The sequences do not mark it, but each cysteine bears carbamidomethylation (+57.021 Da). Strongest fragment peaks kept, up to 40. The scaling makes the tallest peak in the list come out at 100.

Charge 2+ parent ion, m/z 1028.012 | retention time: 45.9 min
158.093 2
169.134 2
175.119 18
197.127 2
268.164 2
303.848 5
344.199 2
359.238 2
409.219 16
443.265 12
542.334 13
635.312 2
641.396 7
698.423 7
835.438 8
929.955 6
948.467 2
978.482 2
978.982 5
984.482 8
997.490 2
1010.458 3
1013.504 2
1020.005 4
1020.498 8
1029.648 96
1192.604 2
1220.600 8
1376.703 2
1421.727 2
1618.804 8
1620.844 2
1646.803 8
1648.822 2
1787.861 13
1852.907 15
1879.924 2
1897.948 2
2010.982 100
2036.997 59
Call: VPAPTNLQFTEVTPESFR and a sodium ion in place of a proton (+21.982 Da), position not fixed by the fragments
Probability correct: 40%
Not ruled out: anything else (60%)
Observed mass: 2054.009 Da
Peak assignments: y1-NH3 (158.093), a2 (169.134), y1 (175.119), b2 (197.127), b3 (268.164), y3 (409.219), y5 (635.312), y7 (835.438), y16^2+ (929.955), y17^2+ (978.482), a11 (1192.604), b11 (1220.600), a15 (1618.804), b15 (1646.803), y15 (1787.861)

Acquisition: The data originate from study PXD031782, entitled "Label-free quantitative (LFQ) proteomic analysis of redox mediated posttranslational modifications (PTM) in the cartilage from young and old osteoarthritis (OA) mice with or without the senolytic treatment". Species sampled: Mus musculus. Experimental condition: strain: C57BL/6; material: knee joint cartilage; health: osteoarthritis (anterior cruciate ligament transection). Digestion: trypsin. For these measurements the instrument was Q Exactive HF.